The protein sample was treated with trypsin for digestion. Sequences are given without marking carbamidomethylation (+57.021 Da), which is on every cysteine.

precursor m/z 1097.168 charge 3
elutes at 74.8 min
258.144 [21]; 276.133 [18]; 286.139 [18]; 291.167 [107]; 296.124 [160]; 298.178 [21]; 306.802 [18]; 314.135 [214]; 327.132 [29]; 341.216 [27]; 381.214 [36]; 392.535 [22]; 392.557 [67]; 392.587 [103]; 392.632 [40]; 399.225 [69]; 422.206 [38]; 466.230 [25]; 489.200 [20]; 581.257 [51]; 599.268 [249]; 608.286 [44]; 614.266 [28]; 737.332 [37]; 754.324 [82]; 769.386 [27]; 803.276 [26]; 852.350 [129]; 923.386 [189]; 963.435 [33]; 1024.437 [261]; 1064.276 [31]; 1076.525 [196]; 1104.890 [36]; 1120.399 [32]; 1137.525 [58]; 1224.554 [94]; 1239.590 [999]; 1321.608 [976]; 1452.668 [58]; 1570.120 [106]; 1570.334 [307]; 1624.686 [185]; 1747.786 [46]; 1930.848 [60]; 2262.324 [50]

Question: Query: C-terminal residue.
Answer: Lysine, written K.

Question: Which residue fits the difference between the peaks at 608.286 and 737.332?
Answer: Gap: 129.046 | Match: glutamate (E) | Residue mass: 129.043

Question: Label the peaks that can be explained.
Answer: 291.167 y3 +SGK | 422.206 y4 +M | 608.286 y5 +W | 737.332 y6 +E | 852.350 y7 +D | 923.386 y8 +A | 1024.437 y9 +T | 1137.525 y10 +L | 1224.554 y11 +S | 1321.608 y12 +P | 1452.668 y13 +M | 1624.686 y15 +GD | 963.435 b8 | 1076.525 b9 +L | 1239.590 b10 +Y | 276.133 int(FQ) | 286.139 int(IGD) | 296.124 int(PDT-H2O) | 298.178 int(PSL) | 314.135 int(PDT) | 399.225 int(PSLT) | 599.268 int(PDTIGD)

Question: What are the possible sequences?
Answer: KSELFQDDLYPDTIGDMPSLTADEWMSGK
Confidence in the match: 0.99